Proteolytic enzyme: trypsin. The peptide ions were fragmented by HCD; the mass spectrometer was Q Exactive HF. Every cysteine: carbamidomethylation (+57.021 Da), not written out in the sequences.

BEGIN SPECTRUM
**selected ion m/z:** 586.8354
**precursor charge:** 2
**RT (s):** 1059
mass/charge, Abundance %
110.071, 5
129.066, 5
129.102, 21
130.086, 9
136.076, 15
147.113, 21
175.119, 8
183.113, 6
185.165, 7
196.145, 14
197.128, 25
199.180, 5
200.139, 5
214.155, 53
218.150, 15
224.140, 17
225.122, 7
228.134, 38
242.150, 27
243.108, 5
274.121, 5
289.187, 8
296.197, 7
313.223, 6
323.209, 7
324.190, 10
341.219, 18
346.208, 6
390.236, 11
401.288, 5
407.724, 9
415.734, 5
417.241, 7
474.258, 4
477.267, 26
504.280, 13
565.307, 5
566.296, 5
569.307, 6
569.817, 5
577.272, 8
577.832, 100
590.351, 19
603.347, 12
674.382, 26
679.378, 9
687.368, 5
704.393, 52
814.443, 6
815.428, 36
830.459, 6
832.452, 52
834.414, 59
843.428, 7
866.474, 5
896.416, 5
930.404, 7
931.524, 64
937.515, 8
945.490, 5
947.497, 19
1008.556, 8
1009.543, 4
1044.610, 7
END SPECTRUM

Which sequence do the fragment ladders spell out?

Converting the precursor at m/z 586.8354 (2+) to neutral mass gives 1171.656 Da.

y ions in order from the C-terminus, measured from water plus a proton (19.018):
y1 147.113: +128.095 = K
y2 218.150: +71.037 = A
y3 289.187: +71.037 = A
y4 390.236: +101.049 = T
y5 477.267: +87.031 = S
y6 590.351: +113.084 = L/I
y7 704.393: +114.042 = N
y8 832.452: +128.059 = Q
y9 931.524: +99.072 = V
y10 1044.610: +113.086 = L/I
How far from the last y ion to MH+? 128.05 = Q

Take a proton (1.007) as the start and read the b series from the N-terminus:
b2 242.150: +241.143 = a gap, perhaps L/I + Q
b3 341.219: +99.069 = V

QLVQNLSTAAK, calculated mass 1171.656 Da, is the peptide that was matched. The masses do not tell L from I, so that choice is not read from the ladders.

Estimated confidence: 99%
Fragment assignments:
mz,ion
147.113,y1
218.150,y2
289.187,y3
390.236,y4
477.267,y5
590.351,y6
704.393,y7
832.452,y8
931.524,y9
1044.610,y10
242.150,b2
341.219,b3
129.102,y1-H2O
130.086,y1-NH3
200.139,y2-H2O
687.368,y7-NH3
814.443,y8-H2O
815.428,y8-NH3
407.724,y8-H2O^2
224.140,b2-H2O
225.122,b2-NH3
323.209,b3-H2O
324.190,b3-NH3
565.307,b5-H2O
566.296,b5-NH3
679.378,b6-NH3
866.474,b8-H2O
937.515,b9-H2O
1008.556,b10-H2O
214.155,a2
313.223,a3
577.832,p-H2O^2
243.108,int(QN)
Probably mixed in: AGVICAVSAAQK, charge 2, m/z 587.82; its peaks: b2 129.066, b3 228.134, y3 346.208, y5 504.280, y6 603.347, y7 674.382, y8 834.414, y9 947.497